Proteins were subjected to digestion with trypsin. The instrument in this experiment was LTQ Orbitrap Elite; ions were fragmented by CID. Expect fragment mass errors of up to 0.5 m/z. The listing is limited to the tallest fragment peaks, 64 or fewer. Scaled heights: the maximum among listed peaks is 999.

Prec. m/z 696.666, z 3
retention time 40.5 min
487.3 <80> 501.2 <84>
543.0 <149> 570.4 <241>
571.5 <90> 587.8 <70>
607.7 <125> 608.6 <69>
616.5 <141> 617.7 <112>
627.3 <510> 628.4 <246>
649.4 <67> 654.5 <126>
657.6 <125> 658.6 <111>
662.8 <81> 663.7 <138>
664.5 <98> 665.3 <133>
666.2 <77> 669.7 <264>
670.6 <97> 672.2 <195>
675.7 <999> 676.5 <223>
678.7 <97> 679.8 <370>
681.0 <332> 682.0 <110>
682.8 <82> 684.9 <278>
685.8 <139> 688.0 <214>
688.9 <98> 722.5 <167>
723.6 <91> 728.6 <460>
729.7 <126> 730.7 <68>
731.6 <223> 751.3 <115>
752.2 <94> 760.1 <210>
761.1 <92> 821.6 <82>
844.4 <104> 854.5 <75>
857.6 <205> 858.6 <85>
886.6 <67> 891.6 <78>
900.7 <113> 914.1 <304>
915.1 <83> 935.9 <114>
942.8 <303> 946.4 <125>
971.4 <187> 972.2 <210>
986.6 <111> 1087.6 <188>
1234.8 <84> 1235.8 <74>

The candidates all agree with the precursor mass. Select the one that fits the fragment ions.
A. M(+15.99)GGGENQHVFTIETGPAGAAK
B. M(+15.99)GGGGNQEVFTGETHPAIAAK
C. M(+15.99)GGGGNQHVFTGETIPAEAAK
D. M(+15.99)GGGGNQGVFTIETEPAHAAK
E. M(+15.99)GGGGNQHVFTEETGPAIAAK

The answer is M(+15.99)GGGGNQHVFTEETGPAIAAK, option E. Matched b and y ion counts: 8 for A, 7 for B, 12 for C, 8 for D and 19 for E.

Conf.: 0.99
Assignments: y6 = 570.4; y7 = 627.3; y8 = 728.6; y9 = 857.6; y10 = 986.6; y11 = 1087.6; y12 = 1234.8; y18^2 = 914.1; y19^2 = 942.8; b9 = 854.5; b10^2 = 501.2; b12^2 = 616.5; b14^2 = 731.6; b15^2 = 760.1; b18^2 = 900.7; b19^2 = 935.9; b18-18^2 = 891.6; b20^2 or y20^2 = 971.4; y6 iso1 = 571.5; y7 iso1 = 628.4; y8 iso1 = 729.7; y9 iso1 = 858.6; y12 iso1 = 1235.8